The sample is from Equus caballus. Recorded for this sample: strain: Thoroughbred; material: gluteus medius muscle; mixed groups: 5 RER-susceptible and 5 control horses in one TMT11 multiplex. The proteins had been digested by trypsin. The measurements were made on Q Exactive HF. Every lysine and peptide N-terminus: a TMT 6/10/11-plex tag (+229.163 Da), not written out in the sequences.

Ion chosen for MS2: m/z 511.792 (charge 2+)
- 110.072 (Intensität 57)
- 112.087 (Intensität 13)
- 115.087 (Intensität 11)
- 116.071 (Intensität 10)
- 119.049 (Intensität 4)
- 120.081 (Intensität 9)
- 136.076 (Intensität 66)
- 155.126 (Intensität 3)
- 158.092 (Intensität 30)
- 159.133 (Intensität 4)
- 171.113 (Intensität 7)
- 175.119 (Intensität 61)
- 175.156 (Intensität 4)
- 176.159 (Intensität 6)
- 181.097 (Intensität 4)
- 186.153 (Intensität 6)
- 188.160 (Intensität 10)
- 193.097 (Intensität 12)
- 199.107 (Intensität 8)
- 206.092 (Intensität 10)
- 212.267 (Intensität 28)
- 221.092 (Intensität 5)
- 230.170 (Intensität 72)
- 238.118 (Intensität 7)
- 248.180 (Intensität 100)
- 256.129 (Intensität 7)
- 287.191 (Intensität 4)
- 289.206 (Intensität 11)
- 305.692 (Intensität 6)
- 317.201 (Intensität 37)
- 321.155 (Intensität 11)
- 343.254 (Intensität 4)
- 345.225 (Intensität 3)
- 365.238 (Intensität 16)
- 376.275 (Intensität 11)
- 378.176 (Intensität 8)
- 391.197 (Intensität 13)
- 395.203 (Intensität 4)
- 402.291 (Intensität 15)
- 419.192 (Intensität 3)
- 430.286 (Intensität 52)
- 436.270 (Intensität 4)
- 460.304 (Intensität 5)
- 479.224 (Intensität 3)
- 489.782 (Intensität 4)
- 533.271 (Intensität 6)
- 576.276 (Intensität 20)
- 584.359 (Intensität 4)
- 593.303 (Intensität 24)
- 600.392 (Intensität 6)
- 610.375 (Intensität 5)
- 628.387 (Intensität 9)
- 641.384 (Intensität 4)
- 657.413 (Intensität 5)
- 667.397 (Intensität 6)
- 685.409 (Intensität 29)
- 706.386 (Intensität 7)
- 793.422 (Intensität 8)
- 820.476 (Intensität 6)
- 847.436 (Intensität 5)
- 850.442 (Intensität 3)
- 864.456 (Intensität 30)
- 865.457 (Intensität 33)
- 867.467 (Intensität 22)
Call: SLPTGYR (firm)
Mods: only the fixed ones; Explained intensity: 51%; Cleavages seen: 5 of 6; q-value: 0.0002; Protein's organism: Equus caballus
Labelled peaks: 112.087 imm R-NH3 | 136.076 imm Y | 158.092 y1-NH3 | 175.119 y1 | 230.170 intact tag | 238.118 internal PTG-H2O | 256.129 internal PTG | 289.206 a1 | 317.201 b1 | 321.155 y2-NH3 | 378.176 y3-NH3 | 395.203 y3 | 402.291 a2 | 419.192 internal PTGY | 430.286 b2 | 479.224 y4-NH3 | 576.276 y5-NH3 | 593.303 y5 | 600.392 a4 | 610.375 b4-H2O | 628.387 b4 | 657.413 a5 | 667.397 b5-H2O | 685.409 b5 | 706.386 y6